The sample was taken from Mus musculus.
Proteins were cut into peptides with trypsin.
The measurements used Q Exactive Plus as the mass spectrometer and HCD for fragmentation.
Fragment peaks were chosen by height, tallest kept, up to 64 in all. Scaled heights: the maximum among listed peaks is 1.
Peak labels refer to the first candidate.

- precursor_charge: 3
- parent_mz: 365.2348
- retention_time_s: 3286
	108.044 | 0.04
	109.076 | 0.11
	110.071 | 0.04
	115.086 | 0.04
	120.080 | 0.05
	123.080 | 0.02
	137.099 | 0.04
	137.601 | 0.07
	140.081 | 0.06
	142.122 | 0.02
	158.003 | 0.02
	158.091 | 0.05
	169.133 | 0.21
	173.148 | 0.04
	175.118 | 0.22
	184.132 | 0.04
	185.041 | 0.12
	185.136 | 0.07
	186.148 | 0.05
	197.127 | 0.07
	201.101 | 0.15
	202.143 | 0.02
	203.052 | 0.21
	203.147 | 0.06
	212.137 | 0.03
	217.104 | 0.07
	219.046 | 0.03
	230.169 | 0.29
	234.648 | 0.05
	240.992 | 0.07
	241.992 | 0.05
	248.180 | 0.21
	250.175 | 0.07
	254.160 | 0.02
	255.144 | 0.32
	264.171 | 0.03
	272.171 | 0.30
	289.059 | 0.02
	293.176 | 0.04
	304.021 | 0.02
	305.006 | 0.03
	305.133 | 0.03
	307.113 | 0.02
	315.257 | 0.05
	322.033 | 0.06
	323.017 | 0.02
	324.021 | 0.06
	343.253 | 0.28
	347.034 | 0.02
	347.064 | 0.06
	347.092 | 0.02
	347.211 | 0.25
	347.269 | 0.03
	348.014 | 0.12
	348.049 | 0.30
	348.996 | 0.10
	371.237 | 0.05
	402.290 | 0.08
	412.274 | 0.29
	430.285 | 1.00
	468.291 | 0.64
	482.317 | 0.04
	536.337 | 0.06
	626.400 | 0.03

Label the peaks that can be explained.
430.285 is b(2) | 468.291 is y(4) | 255.144 is y(2)-NH3 | 272.171 is y(2) | 412.274 is b(2)-H2O | 230.169 is intact tag | 343.253 is b(1) | 175.118 is y(1) | 169.133 is int. PV-CO | 402.290 is a(2) | 197.127 is int. PV | 371.237 is y(3) | 158.091 is y(1)-NH3 | 315.257 is a(1) | 234.648 is y(4)++ | 626.400 is b(4) | 254.160 is y(2)-H2O

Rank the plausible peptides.
(tmt)-LSPVPVPR (very high, 99%)

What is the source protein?
RNA-binding protein Raly (Raly, Q64012), residues 134 to 141.